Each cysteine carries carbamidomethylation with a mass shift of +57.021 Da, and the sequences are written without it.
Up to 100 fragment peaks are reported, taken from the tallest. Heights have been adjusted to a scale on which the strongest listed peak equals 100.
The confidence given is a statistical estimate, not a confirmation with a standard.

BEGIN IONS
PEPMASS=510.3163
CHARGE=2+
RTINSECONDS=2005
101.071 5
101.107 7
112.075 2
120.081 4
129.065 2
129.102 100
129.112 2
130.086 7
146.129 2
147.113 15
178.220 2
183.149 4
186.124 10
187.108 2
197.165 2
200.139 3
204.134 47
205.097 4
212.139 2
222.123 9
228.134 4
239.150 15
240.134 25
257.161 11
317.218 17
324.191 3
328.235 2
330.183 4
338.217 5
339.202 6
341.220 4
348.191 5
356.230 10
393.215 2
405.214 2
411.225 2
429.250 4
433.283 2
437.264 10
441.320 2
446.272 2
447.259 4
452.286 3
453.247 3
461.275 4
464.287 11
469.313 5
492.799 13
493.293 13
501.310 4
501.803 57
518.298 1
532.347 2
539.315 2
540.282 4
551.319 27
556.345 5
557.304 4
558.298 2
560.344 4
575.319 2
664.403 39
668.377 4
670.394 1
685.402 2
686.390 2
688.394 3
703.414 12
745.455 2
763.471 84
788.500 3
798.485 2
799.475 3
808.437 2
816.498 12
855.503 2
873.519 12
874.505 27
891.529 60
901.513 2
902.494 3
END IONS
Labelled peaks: Q immonium = 101.071, a1 = 101.107, F immonium = 120.081, y1-H2O = 129.102, y1-NH3 = 130.086, y1 = 147.113, y2-H2O = 186.124, y2-NH3 = 187.108, internal QV-CO = 200.139, y2 = 204.134, internal QV = 228.134, b2-H2O = 239.150, b2-NH3 = 240.134, b2 = 257.161, y3 = 317.218, y6-NH3++ = 324.191, a3 = 328.235, internal LSF-H2O = 330.183, b3-H2O = 338.217, b3-NH3 = 339.202, internal QVL = 341.220, internal LSF = 348.191, b3 = 356.230, internal SFLG = 405.214, b8++ = 437.264, a4 = 441.320, y8++ = 446.272, y4-NH3 = 447.259, b4-NH3 = 452.286, internal LSFL = 461.275, y4 = 464.287, b4 = 469.313, p-H2O++ = 501.310, p-NH3++ = 501.803, b5-NH3 = 539.315, y5 = 551.319, b5 = 556.345, y6 = 664.403, b6-H2O = 685.402, b6-NH3 = 686.390, b6 = 703.414, y7-H2O = 745.455, y7 = 763.471, a7 = 788.500, b7-H2O = 798.485, b7-NH3 = 799.475, b7 = 816.498, b8-H2O = 855.503, b8 = 873.519, y8-NH3 = 874.505, y8 = 891.529
Interpretation: KQVLSFLGK [99%]
Chemical formula: C48H82N12O12
Theoretical neutral mass: 1018.6175 Da
Matched intensity: 87%
Cleavages seen: 8 of 8
Neutral mass: 1018.618 Da
Stretches of unproven order: none

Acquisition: The sample: run type: standard; material: synthetic tryptic peptide pool. Acquisition: HCD on Orbitrap Fusion ETD. The peptides are synthetic standards.